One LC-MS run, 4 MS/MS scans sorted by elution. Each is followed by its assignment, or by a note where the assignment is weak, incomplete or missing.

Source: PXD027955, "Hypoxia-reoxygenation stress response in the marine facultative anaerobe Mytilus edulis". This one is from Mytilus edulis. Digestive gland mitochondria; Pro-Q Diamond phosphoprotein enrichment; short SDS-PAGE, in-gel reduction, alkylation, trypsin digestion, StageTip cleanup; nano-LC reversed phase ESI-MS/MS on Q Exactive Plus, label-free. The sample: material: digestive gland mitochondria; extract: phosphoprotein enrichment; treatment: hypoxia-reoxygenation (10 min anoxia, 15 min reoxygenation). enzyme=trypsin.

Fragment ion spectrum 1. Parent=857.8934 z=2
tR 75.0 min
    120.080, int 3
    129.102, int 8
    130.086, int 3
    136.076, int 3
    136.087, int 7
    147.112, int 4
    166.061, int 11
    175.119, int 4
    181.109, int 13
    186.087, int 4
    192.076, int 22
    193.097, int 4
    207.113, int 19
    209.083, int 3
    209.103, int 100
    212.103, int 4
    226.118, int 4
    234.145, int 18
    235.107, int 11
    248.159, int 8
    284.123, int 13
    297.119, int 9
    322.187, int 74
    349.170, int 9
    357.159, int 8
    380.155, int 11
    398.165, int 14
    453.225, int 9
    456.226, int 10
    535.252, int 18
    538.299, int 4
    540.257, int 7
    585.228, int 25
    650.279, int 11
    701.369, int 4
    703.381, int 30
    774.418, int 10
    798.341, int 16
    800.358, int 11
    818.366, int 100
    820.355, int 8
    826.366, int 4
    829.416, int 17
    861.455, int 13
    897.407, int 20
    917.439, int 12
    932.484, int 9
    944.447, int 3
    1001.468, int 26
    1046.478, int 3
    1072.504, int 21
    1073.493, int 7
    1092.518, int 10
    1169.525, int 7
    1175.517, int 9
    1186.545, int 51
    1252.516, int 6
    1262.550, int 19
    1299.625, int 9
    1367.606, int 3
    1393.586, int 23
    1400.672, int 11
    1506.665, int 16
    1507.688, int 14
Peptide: unidentified

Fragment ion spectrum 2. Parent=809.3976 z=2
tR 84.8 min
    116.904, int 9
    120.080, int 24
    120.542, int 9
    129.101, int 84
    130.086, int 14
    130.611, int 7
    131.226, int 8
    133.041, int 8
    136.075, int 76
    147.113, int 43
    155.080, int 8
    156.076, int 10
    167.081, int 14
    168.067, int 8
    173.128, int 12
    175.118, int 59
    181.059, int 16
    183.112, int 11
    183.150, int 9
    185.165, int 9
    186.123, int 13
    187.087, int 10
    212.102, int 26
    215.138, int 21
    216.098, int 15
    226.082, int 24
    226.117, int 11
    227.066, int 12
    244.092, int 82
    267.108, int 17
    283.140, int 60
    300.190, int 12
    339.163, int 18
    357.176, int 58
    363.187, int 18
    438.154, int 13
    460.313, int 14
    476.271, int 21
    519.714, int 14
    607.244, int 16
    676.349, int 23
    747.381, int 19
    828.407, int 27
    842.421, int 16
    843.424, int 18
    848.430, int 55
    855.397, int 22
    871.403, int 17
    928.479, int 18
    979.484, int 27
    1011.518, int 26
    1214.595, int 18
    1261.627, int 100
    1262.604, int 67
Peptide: unassigned

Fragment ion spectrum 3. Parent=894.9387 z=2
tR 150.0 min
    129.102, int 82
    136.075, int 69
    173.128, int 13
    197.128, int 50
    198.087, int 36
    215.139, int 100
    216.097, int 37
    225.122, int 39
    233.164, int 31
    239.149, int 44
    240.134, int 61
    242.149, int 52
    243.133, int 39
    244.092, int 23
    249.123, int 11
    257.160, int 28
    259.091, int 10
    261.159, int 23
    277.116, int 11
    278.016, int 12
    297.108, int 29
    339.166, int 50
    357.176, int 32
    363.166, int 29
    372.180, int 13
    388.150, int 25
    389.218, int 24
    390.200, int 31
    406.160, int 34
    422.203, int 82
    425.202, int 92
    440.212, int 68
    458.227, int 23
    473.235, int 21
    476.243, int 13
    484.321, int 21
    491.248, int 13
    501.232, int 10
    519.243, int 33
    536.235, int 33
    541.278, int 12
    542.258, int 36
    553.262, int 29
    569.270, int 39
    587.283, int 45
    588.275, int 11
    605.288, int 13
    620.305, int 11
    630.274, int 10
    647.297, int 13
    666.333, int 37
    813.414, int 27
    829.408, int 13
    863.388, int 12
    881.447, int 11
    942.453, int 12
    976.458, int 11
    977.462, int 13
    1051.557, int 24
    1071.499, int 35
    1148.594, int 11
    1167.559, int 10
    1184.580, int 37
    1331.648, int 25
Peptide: not identified

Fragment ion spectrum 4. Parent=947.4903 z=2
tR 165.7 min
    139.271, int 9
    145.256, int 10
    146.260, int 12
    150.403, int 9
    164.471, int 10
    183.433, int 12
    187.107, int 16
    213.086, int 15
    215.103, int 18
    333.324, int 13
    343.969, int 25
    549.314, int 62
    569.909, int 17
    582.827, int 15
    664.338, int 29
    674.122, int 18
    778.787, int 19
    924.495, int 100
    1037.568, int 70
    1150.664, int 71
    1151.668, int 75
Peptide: not identified